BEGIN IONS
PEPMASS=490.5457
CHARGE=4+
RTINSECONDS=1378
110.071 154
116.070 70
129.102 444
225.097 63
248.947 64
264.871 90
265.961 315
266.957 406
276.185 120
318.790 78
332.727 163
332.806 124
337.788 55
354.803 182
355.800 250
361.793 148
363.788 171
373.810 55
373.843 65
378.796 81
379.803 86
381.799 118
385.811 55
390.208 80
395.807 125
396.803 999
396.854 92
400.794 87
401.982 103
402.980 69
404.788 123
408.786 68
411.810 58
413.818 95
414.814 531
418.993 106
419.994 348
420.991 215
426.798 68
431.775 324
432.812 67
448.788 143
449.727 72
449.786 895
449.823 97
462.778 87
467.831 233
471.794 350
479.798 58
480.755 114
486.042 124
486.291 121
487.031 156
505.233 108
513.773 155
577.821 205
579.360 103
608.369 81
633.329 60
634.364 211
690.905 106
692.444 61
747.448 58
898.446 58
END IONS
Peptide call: HSKIIIIKKGHAKDSQR [99%]
Modified residues: none
Theoretical neutral mass: 1958.1538 Da
Error: -0.0 ppm
Explained intensity: 16%
Bond coverage: 10 of 16
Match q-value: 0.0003
Species: Homo sapiens
Observed mass: 1958.154 Da
Matched peaks: 634.36 [y11^2], 577.82 [y10^2], 513.77 [y9^2], 110.07 [Imm-H], 486.04 [precursor-H2O^4], 486.29 [precursor-NH3^4], 505.23 [y4], 690.91 [y12^2], 579.36 [b5], 390.21 [y3], 449.73 [y8^2], 225.10 [b2], 692.44 [b6], 633.33 [y5], 898.45 [y8], 747.45 [y13^2]

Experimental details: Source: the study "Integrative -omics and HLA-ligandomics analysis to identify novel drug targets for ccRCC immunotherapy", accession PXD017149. The biological source of the sample is Homo sapiens. Experimental condition: material: tumor tissue; clinical group: clear cell renal cell carcinoma; extract: HLA class II peptides (Tü39 and L243 immunoprecipitation). No protease step here; the peptides were measured undigested. Spectra were acquired by HCD fragmentation; the instrument was LTQ Orbitrap.